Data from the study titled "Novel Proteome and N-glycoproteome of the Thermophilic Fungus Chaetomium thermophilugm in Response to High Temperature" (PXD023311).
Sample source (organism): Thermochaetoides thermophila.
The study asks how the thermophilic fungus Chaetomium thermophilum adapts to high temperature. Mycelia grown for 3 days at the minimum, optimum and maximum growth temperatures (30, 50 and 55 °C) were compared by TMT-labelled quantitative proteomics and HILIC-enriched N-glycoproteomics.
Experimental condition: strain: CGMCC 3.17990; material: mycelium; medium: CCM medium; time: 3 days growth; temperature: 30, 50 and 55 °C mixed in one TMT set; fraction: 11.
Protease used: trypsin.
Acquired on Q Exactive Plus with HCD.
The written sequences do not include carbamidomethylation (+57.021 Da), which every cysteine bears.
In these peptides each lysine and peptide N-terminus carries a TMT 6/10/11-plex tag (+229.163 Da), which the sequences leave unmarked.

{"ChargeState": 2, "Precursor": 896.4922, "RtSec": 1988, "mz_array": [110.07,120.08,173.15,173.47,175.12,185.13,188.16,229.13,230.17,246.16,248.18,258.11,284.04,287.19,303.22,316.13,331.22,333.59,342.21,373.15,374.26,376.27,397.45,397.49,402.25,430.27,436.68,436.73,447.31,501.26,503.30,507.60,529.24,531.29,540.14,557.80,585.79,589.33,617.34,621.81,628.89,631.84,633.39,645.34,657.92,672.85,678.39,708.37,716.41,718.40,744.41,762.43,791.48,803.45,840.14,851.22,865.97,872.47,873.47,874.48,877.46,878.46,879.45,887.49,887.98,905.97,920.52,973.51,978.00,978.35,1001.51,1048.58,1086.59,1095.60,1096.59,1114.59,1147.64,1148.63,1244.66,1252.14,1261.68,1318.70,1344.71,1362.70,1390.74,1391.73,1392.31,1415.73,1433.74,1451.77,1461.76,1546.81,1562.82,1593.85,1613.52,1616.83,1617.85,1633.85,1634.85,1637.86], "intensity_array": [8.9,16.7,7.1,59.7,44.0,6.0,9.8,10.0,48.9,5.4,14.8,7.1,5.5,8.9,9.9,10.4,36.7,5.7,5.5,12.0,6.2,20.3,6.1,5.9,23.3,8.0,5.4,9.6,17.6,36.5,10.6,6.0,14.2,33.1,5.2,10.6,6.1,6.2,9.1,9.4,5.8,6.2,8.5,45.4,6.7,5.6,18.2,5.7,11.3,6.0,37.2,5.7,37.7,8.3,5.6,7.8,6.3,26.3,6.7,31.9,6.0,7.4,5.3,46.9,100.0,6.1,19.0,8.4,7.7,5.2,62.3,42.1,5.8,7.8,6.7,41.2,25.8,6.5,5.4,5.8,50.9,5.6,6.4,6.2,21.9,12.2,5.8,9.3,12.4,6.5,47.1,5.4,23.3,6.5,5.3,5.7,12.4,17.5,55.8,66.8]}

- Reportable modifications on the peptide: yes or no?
  No.

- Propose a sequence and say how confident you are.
  TAENVQELFTAIAR [secure, 99%]

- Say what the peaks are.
  - imm(F), 120.08
- y1+, 175.12
- internal AI, 185.13
- y2-NH3+, 229.13
- cleaved tag, 230.17
- y2+, 246.16
- internal QE, 258.11
- a1+, 303.22
- b1+, 331.22
- y3-NH3+, 342.21
- a2+, 374.26
- b2+, 402.25
- y4+, 430.27
- a3+, 503.30
- b3+, 531.29
- a4+, 617.34
- b4+, 645.34
- y6+, 678.39
- a5+, 716.41
- b5+, 744.41
- y7+, 791.48
- b6+, 872.47
- prec-H2O++, 887.49
- prec-NH3++, 887.98
- y8+, 920.52
- a7+, 973.51
- b7+, 1001.51
- y9+, 1048.58
- b8-H2O+, 1096.59
- b8+, 1114.59
- y10+, 1147.64
- b10-H2O+, 1344.71
- b10+, 1362.70
- y12+, 1390.74
- b11-H2O+, 1415.73
- b11+, 1433.74
- y13+, 1461.76

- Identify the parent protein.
  GTP-binding protein ypt5 (CTHT_0073810, G0SHY4, Chaetomium thermophilum), residues 168 to 181.